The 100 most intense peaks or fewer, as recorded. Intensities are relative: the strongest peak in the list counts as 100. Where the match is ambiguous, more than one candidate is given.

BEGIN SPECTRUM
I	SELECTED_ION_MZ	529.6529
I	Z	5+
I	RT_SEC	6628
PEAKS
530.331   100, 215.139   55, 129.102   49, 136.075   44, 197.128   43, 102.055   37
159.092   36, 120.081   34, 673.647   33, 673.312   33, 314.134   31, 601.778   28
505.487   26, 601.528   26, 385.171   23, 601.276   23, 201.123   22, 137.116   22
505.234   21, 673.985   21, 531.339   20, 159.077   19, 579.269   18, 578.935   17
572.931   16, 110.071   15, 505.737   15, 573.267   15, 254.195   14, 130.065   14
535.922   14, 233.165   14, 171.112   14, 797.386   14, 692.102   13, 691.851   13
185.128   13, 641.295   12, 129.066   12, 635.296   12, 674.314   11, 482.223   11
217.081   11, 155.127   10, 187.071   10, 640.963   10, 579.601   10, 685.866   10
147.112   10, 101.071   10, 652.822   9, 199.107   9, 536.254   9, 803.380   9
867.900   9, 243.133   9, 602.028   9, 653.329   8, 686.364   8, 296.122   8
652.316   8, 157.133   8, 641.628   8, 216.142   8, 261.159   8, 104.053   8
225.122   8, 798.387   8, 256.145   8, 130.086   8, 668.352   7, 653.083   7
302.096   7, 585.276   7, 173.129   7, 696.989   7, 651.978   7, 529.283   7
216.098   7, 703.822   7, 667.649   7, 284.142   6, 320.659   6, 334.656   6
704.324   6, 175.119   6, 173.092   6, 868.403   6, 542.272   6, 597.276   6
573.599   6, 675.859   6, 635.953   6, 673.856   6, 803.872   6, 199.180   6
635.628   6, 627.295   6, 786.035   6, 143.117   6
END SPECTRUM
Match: EIPTDAPWEAQHADKWDKM(ox)TMK (65%); else EIPTDAPWEAQHADKWDKMTM(ox)K (35%)
Protein match: Amine oxidase [flavin-containing] A (MAOA, P21397); Precursor neutral mass: 2643.228 Da
Annotation (top candidate): 101.071 imm Q; 102.055 a1; 104.053 imm M; 110.071 imm H; 129.102 y1-H2O; 130.086 y1-NH3; 147.112 y1; 159.092 imm W; 215.139 a2; 216.142 a2 13C; 225.122 b2-H2O; 243.133 b2; 296.122 internal-PTD-H2O; 314.134 internal-PTD; 385.171 internal-PTDA; 482.223 internal-PTDAP; 535.922 y13^3; 536.254 y13^3 13C; 542.272 y8^2; 578.935 y14^3; 579.269 y14^3 13C; 579.601 y14^3 13C2; 627.295 b6; 635.296 y10^2; 640.963 y15^3; 641.295 y15^3 13C; 641.628 y15^3 13C2; 673.312 y16^3; 673.647 y16^3 13C; 673.985 y16^3 13C2; 674.314 y16^3 13C3; 696.989 y17^3; 703.822 y11^2; 704.324 y11^2 13C; 803.380 y13^2; 867.900 y14^2; 868.403 y14^2 13C

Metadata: The analysed material came from Homo sapiens. The study characterizes the proteome of organ-confined prostate tumors and adjacent non-malignant prostate tissue from formalin-fixed paraffin-embedded radical prostatectomy specimens. Each sample was spiked with a Super-SILAC reference and fractionated before LC-MS/MS; this part holds a subset of the tumor and non-malignant samples. Sample conditions: material: prostate tissue (FFPE radical prostatectomy); extract: whole cell protein extract, SAX fractionated; method: Super-SILAC spike-in reference, Q Exactive. The proteins were cleaved with trypsin. The data were collected using HCD fragmentation.